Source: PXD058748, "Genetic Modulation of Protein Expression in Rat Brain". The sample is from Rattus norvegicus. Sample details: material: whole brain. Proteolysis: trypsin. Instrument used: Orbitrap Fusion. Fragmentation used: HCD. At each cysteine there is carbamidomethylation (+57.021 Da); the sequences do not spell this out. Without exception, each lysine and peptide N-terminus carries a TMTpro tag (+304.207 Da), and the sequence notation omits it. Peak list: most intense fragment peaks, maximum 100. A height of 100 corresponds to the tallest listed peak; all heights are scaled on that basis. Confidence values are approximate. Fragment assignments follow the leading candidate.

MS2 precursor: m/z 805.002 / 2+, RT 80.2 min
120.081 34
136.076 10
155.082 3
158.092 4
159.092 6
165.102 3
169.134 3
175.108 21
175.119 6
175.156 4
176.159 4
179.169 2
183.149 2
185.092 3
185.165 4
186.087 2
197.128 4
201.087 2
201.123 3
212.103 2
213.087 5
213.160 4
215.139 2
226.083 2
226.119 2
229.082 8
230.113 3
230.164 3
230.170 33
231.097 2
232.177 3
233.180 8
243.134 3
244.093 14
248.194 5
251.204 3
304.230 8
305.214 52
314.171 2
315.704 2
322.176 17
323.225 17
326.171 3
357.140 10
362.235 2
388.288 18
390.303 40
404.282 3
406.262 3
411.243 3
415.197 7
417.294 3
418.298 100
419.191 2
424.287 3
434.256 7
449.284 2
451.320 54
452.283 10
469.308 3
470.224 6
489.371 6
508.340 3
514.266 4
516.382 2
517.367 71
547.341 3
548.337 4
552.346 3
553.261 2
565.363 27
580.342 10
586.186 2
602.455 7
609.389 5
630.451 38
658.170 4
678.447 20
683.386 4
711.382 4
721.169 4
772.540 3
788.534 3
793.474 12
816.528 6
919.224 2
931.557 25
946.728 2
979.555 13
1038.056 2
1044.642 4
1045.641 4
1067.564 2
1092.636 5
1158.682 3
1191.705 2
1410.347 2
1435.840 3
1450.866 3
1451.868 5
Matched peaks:
m/z 451.320: y1 +K
m/z 565.363: y2 +N
m/z 678.447: y3 +I
m/z 793.474: y4 +D
m/z 979.555: y5 +W
m/z 1092.636: y6 +L
m/z 1191.705: y7 +V
m/z 418.298: b1 +L
m/z 517.367: b2 +V
m/z 630.451: b3 +L
m/z 816.528: b4 +W
m/z 931.557: b5 +D
m/z 1044.642: b6 +I
m/z 1158.682: b7 +N
m/z 548.337: y2-NH3
m/z 390.303: a1
m/z 489.371: a2
m/z 602.455: a3
m/z 788.534: a4
m/z 185.165: int(VL-CO)
m/z 213.160: int(VL)
m/z 415.197: int(LWD)
m/z 514.266: int(VLWD)
m/z 159.092: imm W
m/z 305.214: intact tag
m/z 1045.641: b6 13C
Interpretation: LVLWDINK
Assignment confidence: 0.99
Next best: n/a
Chemical formula: C64[13C]14H127N13[15N]4O18
Monoisotopic mass: 1607.9896 Da
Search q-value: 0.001
Observed mass: 1607.989 Da